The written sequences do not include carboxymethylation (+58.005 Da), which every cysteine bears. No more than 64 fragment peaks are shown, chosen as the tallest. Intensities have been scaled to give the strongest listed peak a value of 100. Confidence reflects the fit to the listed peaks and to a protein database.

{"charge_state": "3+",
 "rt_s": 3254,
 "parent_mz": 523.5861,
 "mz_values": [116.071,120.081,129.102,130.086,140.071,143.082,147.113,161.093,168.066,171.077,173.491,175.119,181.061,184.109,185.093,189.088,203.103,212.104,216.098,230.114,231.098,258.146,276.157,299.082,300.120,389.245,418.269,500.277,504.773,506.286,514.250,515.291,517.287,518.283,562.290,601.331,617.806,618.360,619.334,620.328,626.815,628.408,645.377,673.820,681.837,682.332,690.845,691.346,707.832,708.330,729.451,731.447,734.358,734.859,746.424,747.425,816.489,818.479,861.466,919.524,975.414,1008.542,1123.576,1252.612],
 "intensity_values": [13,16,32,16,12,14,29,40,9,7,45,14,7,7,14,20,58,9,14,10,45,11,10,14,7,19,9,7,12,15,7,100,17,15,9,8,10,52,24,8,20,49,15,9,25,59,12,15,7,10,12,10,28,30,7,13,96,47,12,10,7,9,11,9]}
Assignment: TSQEDFNKTELEK
Reliability: 0.99
Modified residues: none | Calculated mass: 1567.7366 Da | Precursor mass error: -0.1 ppm | Intensity explained: 41% | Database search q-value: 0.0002 | Source protein: Ankyrin repeat domain-containing protein 26 (ANKRD26, Q9UPS8) | Location: 1542-1554 | Order taken from the database: none
Fragment matches: imm(F) at 120.08, y1-18 at 129.10, y1-17 at 130.09, y1 at 147.11, a2 at 161.09, b2-18 at 171.08, b2 at 189.09, y2-18 at 258.15, y2 at 276.16, b3-17 at 300.12, y3 at 389.25, y4-18 at 500.28, y8(2+) at 504.77, y4 at 518.28, y9(2+) at 562.29, y5-18 at 601.33, y10-18(2+) at 617.81, y5 at 619.33, y10(2+) at 626.82, y11-18(2+) at 681.84, y11-17(2+) at 682.33, y11(2+) at 690.85, y11(2+)+i at 691.35, y12(2+) at 734.36, y12(2+)+i at 734.86, y6 at 747.43, y7 at 861.47, y8 at 1008.54, y9 at 1123.58, y10 at 1252.61

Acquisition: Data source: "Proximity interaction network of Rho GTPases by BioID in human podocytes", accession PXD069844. Taxon: Homo sapiens. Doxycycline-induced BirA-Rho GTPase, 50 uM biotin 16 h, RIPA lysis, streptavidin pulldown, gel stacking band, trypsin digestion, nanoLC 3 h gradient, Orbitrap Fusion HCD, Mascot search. The sample: material: immortalized podocytes, streptavidin pulldown; treatment: BioID bait Rac1; genotype: wild type. Digestion protease: trypsin. Instrument of acquisition: Orbitrap Fusion.